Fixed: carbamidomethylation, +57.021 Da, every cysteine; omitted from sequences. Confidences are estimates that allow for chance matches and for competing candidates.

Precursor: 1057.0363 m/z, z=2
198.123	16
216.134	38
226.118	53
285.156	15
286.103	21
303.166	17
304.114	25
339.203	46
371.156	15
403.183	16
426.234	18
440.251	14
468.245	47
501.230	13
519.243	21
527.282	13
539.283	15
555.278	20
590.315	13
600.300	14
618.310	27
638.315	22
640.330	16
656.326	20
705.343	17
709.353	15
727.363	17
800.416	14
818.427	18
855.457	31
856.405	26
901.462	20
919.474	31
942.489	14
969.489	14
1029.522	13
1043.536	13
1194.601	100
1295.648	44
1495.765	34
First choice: SKSSEVSITPQISETAKSSF
Est. probability: 0.98
Also possible: none
Formula: C90H149N23O35; Theoretical neutral mass: 2112.0586 Da; Mass error: -0.3 ppm; Share of listed intensity explained: 84%; Bond coverage: 12 of 19; From protein: Synaptonemal complex protein 4 (syp-4, Q9N5K3); Organism: Caenorhabditis elegans; Order not shown by the fragments: S1-K2, S4-E5, P10-Q11, S13-E14, K17-F20
Interpreted peaks:
  198.12 b2-H2O
  216.13 b2
  226.12 int. PQ
  285.16 b3-H2O
  286.10 int. SSE-H2O
  303.17 b3
  304.11 int. SSE
  339.20 int. PQI
  403.18 int. SSEV
  426.23 int. PQIS
  440.25 int. ITPQ
  468.25 y4
  501.23 b5-H2O
  519.24 b5
  539.28 y5
  555.28 int. PQISE
  590.32 a6
  600.30 b6-H2O
  618.31 b6
  640.33 y6
  656.33 int. PQISET
  705.34 b7
  800.42 b8-H2O
  818.43 b8
  856.41 y8
  901.46 b9-H2O
  919.47 b9
  969.49 y9
  1194.60 y11
  1295.65 y12
  1495.77 y14

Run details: organism=Caenorhabditis elegans. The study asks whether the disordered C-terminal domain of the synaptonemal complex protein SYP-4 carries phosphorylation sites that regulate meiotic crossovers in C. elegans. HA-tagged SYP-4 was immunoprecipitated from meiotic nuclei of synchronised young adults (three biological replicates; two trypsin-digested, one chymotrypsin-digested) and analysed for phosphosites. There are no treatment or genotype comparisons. Recorded for this sample: strain: syp-4::ha(ie29); gfp::cosa-1(meIs8); genotype: HA-tagged SYP-4, GFP-tagged COSA-1; material: meiotic nuclei from germline; time: young adult (48 hours after L1); medium: peptone-enriched nematode growth medium with E. coli OP50; treatment: bait: anti-HA antibody (SYP-4::HA); extract: anti-HA immunoprecipitation, in-gel digestion. Proteolysis: chymotrypsin.